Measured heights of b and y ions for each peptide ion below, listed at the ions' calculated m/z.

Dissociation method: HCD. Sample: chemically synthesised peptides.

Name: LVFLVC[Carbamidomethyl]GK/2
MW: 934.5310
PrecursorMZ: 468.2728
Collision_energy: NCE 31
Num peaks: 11
147.1128 4 y1
204.1343 6 y2
213.1598 37 b2
288.6623 1 y5^2+
360.2282 12 b3
362.1965 4 y6^2+
364.1649 43 y3
463.2333 42 y4
576.3174 26 y5
723.3858 100 y6
822.4542 12 y7

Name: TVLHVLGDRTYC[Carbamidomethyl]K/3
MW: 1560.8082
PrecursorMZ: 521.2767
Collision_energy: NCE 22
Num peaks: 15
147.1128 1 y1
201.1234 24 b2
314.2074 3 b3
364.1814 2 y5^2+
450.2056 3 y7^2+
451.2664 3 b4
506.7477 9 y8^2+
550.3348 2 b5
556.2819 17 y9^2+
624.8113 41 y10^2+
681.3533 100 y11^2+
708.3586 6 b12^2+
730.8876 1 y12^2+
1012.4880 1 y8
1111.5564 1 y9

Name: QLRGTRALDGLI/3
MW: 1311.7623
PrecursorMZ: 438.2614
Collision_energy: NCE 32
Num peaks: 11
132.1019 38 y1
242.1499 1 b2
245.1860 1 y2
356.7143 4 b6^2+
392.2328 1 b7^2+
398.2510 1 b3
448.7749 2 b8^2+
506.2883 71 b9^2+
534.7991 100 b10^2+
591.3411 24 b11^2+
1068.5908 2 b10